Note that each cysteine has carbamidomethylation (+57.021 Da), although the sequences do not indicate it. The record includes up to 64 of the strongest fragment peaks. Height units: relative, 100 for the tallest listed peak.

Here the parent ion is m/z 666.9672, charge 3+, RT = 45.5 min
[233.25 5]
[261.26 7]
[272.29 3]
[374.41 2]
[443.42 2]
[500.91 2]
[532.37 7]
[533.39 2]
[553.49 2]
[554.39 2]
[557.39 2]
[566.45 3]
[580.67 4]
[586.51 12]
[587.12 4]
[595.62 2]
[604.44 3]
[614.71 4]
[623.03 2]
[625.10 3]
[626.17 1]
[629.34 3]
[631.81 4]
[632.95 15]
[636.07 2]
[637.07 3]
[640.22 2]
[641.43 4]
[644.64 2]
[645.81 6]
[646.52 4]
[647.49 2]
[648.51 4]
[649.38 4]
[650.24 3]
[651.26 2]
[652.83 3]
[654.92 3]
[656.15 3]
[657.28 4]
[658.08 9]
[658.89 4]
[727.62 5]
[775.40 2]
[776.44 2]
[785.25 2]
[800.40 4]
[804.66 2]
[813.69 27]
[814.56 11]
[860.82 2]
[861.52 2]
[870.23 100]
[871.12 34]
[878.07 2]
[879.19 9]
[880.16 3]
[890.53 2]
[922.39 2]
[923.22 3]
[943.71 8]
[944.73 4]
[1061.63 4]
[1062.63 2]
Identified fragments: 645.81 -> y12²⁺, 813.69 -> y15²⁺ +GDY, 943.71 -> y17²⁺ +FL, 261.26 -> b2 +IF, 233.25 -> a2, 870.23 -> y16²⁺ or b16²⁺
Sequence: IFLGDYGSHSSEDDESIK - 99%
Precursor mass error: -2.8 ppm; Explained intensity: 40%; Protein match: Cholesterol transporter ABCA5 (Abca5, Q8K448); Position in protein: 1357-1374; Observed mass: 1997.880 Da

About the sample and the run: Organism(s): Mus musculus. Conditions of this sample: run type: fraction series; material: brain; extract: whole proteome, in-gel tryptic digest; fraction: 3. The protein sample was treated with trypsin for digestion. Tandem mass spectra were obtained on LTQ Orbitrap by means of CID fragmentation. The fragment scans are low resolution (about ±0.5 m/z).